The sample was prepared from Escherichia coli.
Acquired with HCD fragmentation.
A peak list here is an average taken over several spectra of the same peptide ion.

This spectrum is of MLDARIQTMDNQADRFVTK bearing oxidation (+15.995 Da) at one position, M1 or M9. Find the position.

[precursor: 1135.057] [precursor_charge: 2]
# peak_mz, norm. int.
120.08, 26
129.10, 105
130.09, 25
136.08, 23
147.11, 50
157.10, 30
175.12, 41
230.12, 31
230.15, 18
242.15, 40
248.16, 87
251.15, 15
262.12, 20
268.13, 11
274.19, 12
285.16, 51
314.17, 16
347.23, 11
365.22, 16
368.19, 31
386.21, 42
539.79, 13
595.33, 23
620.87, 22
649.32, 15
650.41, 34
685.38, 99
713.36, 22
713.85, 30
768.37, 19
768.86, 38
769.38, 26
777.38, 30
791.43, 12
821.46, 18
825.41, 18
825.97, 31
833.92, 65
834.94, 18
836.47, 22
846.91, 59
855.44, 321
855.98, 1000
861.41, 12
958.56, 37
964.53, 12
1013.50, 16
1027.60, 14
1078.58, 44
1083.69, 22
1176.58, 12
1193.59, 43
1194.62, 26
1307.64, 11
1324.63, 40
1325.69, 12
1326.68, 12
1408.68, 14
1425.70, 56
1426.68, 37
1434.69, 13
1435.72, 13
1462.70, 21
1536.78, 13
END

M1 is the site: M(+15.99)LDARIQTMDNQADRFVTK. On the basis of y_14^2+ at 833.92, y_11 at 1324.63 and y_12 at 1425.70, the site that fits is M1, not M9.

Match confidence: 0.99
Assignments: 147.11 is y_1 +K | 248.16 is y_2 +T | 347.23 is y_3 +V | 650.41 is y_5 +RF | 836.47 is y_7 +AD | 964.53 is y_8 +Q | 1078.58 is y_9 +N | 539.79 is y_9^2+ | 1193.59 is y_10 +D | 1324.63 is y_11 +M | 1425.70 is y_12 +T | 713.36 is y_12^2+ | 777.38 is y_13^2+ +Q | 833.92 is y_14^2+ +I | 129.10 is y_1-H2O | 130.09 is y_1-NH3 | 230.15 is y_2-H2O | 1176.58 is y_10-NH3 | 1307.64 is y_11-NH3 | 1408.68 is y_12-NH3 | 768.37 is y_13-H2O^2+ | 768.86 is y_13-NH3^2+ | 825.41 is y_14-NH3^2+ | 120.08 is imm F | 713.85 is y_12^2+ isotope